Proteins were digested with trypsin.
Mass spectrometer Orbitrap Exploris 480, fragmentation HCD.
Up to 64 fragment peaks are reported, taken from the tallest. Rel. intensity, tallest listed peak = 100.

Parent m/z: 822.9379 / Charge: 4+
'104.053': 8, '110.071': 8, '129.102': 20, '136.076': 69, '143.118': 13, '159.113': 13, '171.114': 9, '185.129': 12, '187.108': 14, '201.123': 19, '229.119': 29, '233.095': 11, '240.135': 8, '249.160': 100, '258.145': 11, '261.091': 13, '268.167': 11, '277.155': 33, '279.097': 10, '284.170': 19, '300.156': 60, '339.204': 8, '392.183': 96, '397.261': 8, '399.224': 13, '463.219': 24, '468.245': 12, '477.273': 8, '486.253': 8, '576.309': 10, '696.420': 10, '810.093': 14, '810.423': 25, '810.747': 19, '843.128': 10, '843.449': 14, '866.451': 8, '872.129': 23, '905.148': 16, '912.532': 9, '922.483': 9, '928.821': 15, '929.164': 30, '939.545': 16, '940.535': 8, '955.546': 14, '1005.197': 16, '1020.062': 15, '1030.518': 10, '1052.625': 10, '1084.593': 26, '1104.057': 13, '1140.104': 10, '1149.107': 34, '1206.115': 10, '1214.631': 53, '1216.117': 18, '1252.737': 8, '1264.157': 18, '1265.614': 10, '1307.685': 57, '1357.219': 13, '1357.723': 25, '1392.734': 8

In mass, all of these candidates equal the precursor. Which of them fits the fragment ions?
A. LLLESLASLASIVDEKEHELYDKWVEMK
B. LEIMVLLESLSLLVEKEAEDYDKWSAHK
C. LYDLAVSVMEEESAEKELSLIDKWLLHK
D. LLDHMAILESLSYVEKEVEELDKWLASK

(C)

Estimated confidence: very high
Peak annotations:
- 284.170: y2
- 397.261: y3
- 696.420: y5
- 939.545: y7
- 1052.625: y8
- 1252.737: y10
- 955.546: y16^2+
- 1020.062: y17^2+
- 1084.593: y18^2+
- 1149.107: y19^2+
- 1214.631: y20^2+
- 810.093: y20^3+
- 1264.157: y21^2+
- 1307.685: y22^2+
- 872.129: y22^3+
- 1357.219: y23^2+
- 905.148: y23^3+
- 1392.734: y24^2+
- 928.821: y24^3+
- 277.155: b2
- 392.183: b3
- 576.309: b5
- 129.102: y1-H2O
- 1140.104: y19-H2O^2+
- 1206.115: y20-NH3^2+
- 843.449: b8-H2O
- 249.160: a2
- 143.118: int AV-CO
- 159.113: int VS-CO
- 171.114: int AV
- 185.129: int LA
- 187.108: int VS
- 201.123: int LS
- 229.119: int DL
- 233.095: int ME-CO
- 240.135: int EK-H2O
- 258.145: int EK
- 261.091: int ME
- 279.097: int YD
- 300.156: int DLA
- 399.224: int DLAV
- 463.219: int YDLA
- 104.053: imm(M)
- 110.071: imm(H)
- 136.076: imm(Y)
- 810.423: y20^3+ 13C
- 929.164: y24^3+ 13C
- 1357.723: y23^2+ 13C